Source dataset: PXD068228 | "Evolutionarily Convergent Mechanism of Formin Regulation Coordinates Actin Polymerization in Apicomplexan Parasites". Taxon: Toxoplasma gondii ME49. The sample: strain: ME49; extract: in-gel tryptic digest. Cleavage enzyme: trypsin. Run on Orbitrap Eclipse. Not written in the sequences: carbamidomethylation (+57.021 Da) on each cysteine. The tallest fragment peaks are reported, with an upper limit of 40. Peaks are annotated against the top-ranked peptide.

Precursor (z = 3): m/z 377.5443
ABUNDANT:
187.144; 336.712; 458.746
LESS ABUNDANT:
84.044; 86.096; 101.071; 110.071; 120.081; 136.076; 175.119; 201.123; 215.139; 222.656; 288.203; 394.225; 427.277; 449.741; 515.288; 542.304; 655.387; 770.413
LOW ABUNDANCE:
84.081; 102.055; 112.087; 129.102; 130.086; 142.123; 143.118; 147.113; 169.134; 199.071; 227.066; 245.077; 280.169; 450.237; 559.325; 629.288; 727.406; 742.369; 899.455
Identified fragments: 175.119 = y1, 288.203 = y2, 222.656 = y3++, 280.169 = y4++, 336.712 = y5++, 394.225 = y6++, 458.746 = y7++, 515.288 = y8++, 215.139 = b2, 427.277 = y3-NH3, 542.304 = y4-NH3, 655.387 = y5-NH3, 770.413 = y6-NH3, 899.455 = y7-NH3, 449.741 = y7-H2O++, 450.237 = y7-NH3++, 187.144 = a2, 227.066 = ED-H2O internal, 245.077 = ED internal, 84.044 = imm E-H2O, 86.096 = imm L/I, 102.055 = imm E, 112.087 = imm R-NH3
Match: TLEDLDRLR, 99%
Mass error: +1.7 ppm; Backbone bonds with an ion: 8 of 8; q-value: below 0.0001; From protein: Rhoptry neck protein RON8 (RON8, S8F1T4); Protein's organism: Toxoplasma gondii; Order taken from the database: none